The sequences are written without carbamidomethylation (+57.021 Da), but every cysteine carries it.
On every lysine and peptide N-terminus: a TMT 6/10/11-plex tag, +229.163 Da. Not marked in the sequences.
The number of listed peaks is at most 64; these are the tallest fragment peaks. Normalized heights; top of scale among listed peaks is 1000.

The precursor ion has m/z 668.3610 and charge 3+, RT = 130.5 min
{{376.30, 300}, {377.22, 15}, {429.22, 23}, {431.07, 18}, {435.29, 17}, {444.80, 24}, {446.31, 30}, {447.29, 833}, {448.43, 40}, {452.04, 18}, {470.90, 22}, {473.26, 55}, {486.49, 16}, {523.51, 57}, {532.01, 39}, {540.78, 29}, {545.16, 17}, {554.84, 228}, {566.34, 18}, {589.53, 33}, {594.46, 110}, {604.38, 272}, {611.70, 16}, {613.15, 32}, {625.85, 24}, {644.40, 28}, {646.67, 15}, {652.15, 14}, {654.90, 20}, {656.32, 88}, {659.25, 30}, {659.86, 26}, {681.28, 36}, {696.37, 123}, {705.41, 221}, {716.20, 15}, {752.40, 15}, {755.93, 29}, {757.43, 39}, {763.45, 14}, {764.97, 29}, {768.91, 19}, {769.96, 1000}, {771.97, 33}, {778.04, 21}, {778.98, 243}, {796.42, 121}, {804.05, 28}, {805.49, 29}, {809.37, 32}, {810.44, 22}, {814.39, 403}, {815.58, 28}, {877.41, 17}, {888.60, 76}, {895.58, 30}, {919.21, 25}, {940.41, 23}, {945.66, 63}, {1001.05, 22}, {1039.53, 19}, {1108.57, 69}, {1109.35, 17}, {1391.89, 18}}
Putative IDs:
* ATNQLMGYVDSFAK 99%
PTMs: only the fixed ones; Backbone bonds with an ion: 10 of 13; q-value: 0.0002; Protein match: Uncharacterized protein (PAPYR_1802, A0ABQ8US66); Protein positions: 5278-5291; Observed mass: 2002.061 Da; Stretches of unproven order: A1-Q4
Fragment matches: y1 376.30 | y1 isotope 377.22 | y2-H2O 429.22 | y2 447.29 | b7 2+ 473.26 | b8 2+ 554.84 | y3 594.46 | b9 2+ 604.38 | b4 644.40 | y4 681.28 | b11-H2O 2+ 696.37 | b11 2+ 705.41 | b5 757.43 | b12-H2O 2+ 769.96 | b12 2+ 778.98 | y5 796.42 | b13-H2O 2+ 805.49 | b13 2+ 814.39 | b6 888.60 | y6 895.58 | b8 1108.57

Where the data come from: Sampled organism(s): Paratrimastix pyriformis. Sample conditions: material: cells; tmt channels: differential centrifugation subcellular fractions (LOPIT). Digestion of the proteins employed trypsin. Instrument and fragmentation method: Orbitrap Fusion, CID. MS2 resolution: low (0.5 m/z tolerance).